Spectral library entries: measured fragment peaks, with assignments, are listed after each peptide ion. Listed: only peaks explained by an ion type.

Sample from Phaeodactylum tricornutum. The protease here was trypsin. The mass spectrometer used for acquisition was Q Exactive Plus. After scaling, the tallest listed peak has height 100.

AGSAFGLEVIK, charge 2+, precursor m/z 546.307
84.045 [9] "E-H2O immonium"
84.081 [17] "K-NH3 immonium"
86.097 [100] "L/I immonium"
101.071 [8] "a2"
102.055 [7] "E immonium"
120.080 [35] "F immonium"
129.065 [8] "b2"
129.102 [18] "y1-H2O"
130.086 [9] "y1-NH3"
131.081 [7] "internal SA-CO"
143.117 [8] "internal GL-CO"
147.112 [18] "y1"
159.076 [10] "internal SA"
171.112 [6] "internal GL"
185.164 [9] "internal VI-CO"
191.117 [7] "internal AF-CO"
198.086 [16] "b3-H2O"
213.159 [4] "internal VI"
216.097 [12] "b3"
219.112 [6] "internal AF"
260.196 [8] "y2"
269.123 [8] "b4-H2O"
300.155 [11] "internal GLE"
359.263 [4] "y3"
399.224 [7] "internal GLEV"
447.222 [4] "internal FGLE"
488.305 [4] "y4"
658.412 [16] "y6"
805.478 [14] "y7"
Match confidence: 99%

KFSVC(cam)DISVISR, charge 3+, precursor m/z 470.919
120.081 [32] "F immonium"
133.043 [14] "C(cam) immonium"
158.092 [9] "y1-NH3"
159.112 [23] "internal SV-CO"
169.096 [3] "internal SV-H2O"
173.128 [3] "internal IS-CO"
175.118 [39] "y1"
183.113 [4] "internal IS-H2O"
187.107 [16] "internal SV"
201.123 [16] "internal IS"
207.112 [3] "internal FS-CO"
235.107 [4] "internal FS"
245.124 [17] "y2-NH3"
248.175 [3] "a2"
262.150 [18] "y2"
276.064 [15] "internal C(cam)D"
276.170 [7] "b2"
300.191 [3] "internal ISV"
358.209 [6] "y3-NH3"
363.202 [7] "b3"
375.133 [3] "internal VC(cam)D"
375.234 [49] "y3"
434.275 [5] "a4"
462.167 [5] "internal SVC(cam)D"
462.270 [13] "b4"
474.302 [29] "y4"
561.334 [100] "y5"
622.301 [5] "b5"
674.419 [5] "y6"
709.334 [3] "a6"
719.309 [3] "b6-H2O"
737.326 [41] "b6"
789.445 [4] "y7"
919.430 [3] "b8-H2O"
Match confidence: 99%